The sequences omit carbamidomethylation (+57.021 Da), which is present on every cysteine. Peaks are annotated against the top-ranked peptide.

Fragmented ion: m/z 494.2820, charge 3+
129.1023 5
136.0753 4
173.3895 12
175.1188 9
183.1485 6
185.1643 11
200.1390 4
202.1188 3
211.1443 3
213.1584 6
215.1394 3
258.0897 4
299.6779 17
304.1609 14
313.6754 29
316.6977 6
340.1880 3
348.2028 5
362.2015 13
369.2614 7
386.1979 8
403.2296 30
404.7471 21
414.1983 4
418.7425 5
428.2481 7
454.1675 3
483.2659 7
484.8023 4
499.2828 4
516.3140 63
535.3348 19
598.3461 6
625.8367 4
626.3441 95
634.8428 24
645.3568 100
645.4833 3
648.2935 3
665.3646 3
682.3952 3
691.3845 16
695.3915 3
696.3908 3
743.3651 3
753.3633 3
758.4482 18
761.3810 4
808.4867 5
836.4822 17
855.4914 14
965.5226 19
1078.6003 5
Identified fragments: 645.3568: y5 | 626.3441: b5 | 516.3140: y4 | 403.2296: y3 | 313.6754: b5^2 | 634.8428: y10^2 | 965.5226: b8 | 836.4822: b7 | 691.3845: y11^2 | 855.4914: y7 | 304.1609: y2 | 362.2015: b6^2 | 185.1643: a2 | 175.1188: y1 | 369.2614: b3 | 428.2481: y7^2 | 483.2659: b8^2 | 183.1485: PL-CO internal | 598.3461: a5 | 213.1584: b2 | 808.4867: a7 | 1078.6003: b9 | 418.7425: b7^2 | 625.8367: y10-H2O^2 | 258.0897: PC internal | 499.2828: y4-NH3 | 211.1443: PL internal | 202.1188: y3^2 | 340.1880: PLE internal
Best candidate: VIRPCPLELVER
Confidence: 0.99
PTMs: only the fixed ones; Theoretical neutral mass: 1479.8232 Da; From protein: 1-deoxy-D-xylulose-5-phosphate synthase (dxs, A0A0D8FYS9); Residues: 537-548

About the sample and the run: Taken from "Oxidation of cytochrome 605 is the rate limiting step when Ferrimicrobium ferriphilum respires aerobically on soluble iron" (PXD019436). Organism(s): Ferrimicrobium acidiphilum DSM 19497. Experimental condition: run type: fraction series; strain: DSM 19497; material: cells; fraction: basic reverse phase fraction 11. Proteins were cut into peptides with trypsin. The fragmentation method was HCD, and the measurements were made on Orbitrap Fusion.